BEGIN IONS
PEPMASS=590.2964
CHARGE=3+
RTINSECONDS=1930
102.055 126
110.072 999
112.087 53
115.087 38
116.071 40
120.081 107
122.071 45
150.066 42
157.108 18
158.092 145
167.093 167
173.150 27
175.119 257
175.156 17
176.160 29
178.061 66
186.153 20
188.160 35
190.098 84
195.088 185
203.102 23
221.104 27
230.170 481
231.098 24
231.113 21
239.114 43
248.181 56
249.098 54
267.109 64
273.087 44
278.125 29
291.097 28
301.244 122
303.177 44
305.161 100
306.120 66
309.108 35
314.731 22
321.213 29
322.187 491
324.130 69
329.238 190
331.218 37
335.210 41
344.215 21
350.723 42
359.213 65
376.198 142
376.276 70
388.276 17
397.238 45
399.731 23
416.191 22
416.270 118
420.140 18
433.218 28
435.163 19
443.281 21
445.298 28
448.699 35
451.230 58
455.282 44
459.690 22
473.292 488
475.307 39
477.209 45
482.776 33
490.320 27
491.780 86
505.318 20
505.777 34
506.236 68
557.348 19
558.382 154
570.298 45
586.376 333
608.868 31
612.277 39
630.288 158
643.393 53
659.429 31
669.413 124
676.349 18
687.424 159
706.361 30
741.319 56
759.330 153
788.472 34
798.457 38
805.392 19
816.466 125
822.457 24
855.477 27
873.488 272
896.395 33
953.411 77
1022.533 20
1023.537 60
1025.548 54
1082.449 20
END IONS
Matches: unknown
Measured neutral mass: 1767.867 Da

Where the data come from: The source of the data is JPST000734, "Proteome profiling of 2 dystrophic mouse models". The sample analysed here came from Mus musculus. Sample conditions: strain: C57BL/6 background; material: tibialis anterior muscle; health: mixed: healthy and Duchenne muscular dystrophy models; multiplexed genotypes: wild type, mdx, mdx52 (3 mice each); fraction: IEF fraction 65. The peptides come from proteins digested with trypsin. Acquisition: HCD on Q Exactive.